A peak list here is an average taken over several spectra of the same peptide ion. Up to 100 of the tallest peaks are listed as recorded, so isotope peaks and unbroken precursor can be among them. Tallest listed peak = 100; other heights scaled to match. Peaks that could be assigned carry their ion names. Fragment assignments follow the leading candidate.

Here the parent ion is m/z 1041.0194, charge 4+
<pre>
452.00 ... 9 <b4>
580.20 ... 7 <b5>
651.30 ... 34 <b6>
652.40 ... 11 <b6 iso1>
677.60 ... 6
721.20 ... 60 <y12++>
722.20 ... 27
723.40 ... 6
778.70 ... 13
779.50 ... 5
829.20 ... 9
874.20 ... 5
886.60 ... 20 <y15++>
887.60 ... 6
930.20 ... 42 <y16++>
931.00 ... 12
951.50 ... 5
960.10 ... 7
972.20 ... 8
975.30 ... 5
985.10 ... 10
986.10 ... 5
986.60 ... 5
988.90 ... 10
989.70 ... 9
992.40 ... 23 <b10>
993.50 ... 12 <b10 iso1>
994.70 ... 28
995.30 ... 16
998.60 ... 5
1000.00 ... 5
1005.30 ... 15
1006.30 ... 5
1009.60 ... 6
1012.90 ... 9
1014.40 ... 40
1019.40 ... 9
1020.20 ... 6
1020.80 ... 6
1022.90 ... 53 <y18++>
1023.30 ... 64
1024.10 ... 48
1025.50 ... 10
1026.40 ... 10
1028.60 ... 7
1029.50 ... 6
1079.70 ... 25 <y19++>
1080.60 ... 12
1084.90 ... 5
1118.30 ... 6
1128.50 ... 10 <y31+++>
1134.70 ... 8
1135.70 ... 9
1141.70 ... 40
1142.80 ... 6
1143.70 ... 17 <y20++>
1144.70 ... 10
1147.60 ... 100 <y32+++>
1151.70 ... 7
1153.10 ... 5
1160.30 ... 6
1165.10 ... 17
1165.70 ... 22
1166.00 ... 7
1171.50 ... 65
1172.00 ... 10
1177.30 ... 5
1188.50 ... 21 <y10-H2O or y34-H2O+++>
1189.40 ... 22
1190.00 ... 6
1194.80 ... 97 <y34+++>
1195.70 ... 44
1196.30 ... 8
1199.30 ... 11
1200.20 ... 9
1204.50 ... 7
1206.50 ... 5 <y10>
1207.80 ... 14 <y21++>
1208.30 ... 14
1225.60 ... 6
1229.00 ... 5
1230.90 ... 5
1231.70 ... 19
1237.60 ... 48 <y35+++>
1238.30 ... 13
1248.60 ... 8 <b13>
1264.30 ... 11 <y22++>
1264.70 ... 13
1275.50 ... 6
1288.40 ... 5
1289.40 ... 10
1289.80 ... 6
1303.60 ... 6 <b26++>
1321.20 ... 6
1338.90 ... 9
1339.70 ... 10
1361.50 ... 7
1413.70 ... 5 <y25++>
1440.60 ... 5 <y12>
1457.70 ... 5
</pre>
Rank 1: Q[Gln->pyro-Glu]NLLQAAGNVGQASGELLQQIGESDTDPHFQDILMQLAK (high, 99%)
PTMs: cyclisation to pyroglutamate on Q1
Calculated monoisotopic mass: 4160.0484 Da
Matched intensity: 41%
Cleavages seen: 18 of 38
Order not shown by the fragments: Q1-L4, N9-V10, G11-A13, G15-L17, G22-E23, D25-T26, P28-H29, F30-K39

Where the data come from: Sampled organism(s): Rattus norvegicus. Fragmentation by CID. Fragments were measured at unit resolution, so match them within 0.5 m/z.